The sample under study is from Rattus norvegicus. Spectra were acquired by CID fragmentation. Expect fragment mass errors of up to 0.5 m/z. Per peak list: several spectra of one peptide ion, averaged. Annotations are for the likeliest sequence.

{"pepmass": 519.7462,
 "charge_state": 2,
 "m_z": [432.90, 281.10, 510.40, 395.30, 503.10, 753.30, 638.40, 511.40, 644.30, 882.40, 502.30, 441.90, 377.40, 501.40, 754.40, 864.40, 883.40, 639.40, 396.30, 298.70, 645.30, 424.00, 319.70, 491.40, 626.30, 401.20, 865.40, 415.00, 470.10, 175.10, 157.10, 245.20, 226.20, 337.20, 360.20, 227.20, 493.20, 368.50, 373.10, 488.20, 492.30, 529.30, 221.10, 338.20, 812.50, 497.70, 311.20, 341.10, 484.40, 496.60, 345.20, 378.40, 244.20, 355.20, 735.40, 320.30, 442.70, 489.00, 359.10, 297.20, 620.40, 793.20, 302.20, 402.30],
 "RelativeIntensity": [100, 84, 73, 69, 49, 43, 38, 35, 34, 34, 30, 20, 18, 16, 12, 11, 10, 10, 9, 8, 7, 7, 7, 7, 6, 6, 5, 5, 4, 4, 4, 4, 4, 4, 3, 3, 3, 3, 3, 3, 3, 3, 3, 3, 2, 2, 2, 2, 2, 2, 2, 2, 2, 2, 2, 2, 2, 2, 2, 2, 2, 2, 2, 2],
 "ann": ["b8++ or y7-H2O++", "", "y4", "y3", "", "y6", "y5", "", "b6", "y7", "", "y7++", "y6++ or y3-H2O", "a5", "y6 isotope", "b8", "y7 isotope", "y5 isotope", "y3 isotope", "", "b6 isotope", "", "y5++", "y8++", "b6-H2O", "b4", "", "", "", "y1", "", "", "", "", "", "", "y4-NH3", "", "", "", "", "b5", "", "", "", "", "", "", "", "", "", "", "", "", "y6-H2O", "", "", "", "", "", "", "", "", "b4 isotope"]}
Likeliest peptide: GVEDKDGYR
Conf.: 99%
Also possible: -
Molecular formula: C43H67N13O17; Matched intensity: 64%; Species: Rattus norvegicus